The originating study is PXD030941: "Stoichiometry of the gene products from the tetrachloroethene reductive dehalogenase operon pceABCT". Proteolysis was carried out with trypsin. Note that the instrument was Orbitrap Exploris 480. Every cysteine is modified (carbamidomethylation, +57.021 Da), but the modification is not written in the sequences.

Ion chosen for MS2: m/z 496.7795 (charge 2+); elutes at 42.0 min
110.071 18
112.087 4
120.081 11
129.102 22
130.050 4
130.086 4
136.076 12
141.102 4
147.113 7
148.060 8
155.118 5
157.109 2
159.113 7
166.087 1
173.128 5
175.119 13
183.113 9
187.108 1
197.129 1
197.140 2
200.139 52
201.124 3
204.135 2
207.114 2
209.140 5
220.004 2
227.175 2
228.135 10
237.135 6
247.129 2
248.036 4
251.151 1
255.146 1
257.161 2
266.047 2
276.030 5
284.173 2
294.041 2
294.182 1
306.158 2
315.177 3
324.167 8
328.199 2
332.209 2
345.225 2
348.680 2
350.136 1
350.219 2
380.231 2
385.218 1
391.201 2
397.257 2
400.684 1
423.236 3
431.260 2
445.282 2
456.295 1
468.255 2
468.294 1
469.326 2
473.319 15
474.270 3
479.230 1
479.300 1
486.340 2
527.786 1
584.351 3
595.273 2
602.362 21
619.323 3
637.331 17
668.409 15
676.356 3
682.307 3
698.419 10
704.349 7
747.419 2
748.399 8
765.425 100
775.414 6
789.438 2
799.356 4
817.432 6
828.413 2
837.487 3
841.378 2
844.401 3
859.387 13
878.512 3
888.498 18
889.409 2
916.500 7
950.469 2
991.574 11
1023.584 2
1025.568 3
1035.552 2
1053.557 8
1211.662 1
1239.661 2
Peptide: NIYEGLRK
Assignment confidence: 0.98
Other candidates: none in contention
Intensity explained: 44% | Cleavages seen: 5 of 7 | Residues whose order the peaks leave open: G5-R7
Fragment matches: [(765.425, "y6"), (200.139, "a2"), (129.102, "y1-H2O"), (602.362, "y5"), (473.319, "y4"), (136.076, "immonium Y"), (228.135, "b2"), (748.399, "y6-NH3"), (147.113, "y1"), (130.086, "y1-NH3"), (112.087, "immonium R-NH3"), (878.512, "y7"), (584.351, "y5-H2O"), (747.419, "y6-H2O"), (391.201, "b3"), (350.136, "int(YEG)"), (456.295, "y4-NH3")]